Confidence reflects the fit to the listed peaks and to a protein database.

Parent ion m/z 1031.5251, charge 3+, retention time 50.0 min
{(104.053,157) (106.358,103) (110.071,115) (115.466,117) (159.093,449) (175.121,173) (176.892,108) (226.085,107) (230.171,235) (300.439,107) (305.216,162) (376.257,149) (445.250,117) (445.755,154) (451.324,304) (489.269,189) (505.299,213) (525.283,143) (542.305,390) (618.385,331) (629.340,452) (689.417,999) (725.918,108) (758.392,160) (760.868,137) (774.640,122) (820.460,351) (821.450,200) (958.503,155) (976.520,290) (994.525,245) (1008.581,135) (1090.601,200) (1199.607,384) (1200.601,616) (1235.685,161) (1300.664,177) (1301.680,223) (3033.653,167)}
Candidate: [TMTpro]-AELAMSSLAGWQNETPSGSLESPAQAR
Confidence: good
Modifications: a TMTpro tag on the N-terminus | Molecular formula: C125[13C]7H211N35[15N]2O46S | Precursor error: +10.6 ppm | Backbone bonds with an ion: 15 of 26 | Protein: Ankyrin-3 (Ank3, G5E8K5) | Order not shown by the fragments: L8-G10, W11-E14, P16-G18, S19-L20, A24-A26
What each peak is: y1 (175.121); y4 (445.250); y5 (542.305); y6 (629.340); y7 (758.392); y9 (958.503); y12 (1199.607); y13 (1300.664); b1 (376.257); b2 (505.299); b3 (618.385); b4 (689.417); b5 (820.460); b7 (994.525); b10 (1235.685); y5-NH3 (525.283); b7-H2O (976.520); imm M (104.053); imm W (159.093); tag ion (305.216)

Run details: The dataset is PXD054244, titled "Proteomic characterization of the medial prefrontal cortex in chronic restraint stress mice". The sample under study is from Mus musculus. Sample details: material: medial prefrontal cortex. Proteins were digested with trypsin. MS instrument: Orbitrap Fusion Lumos.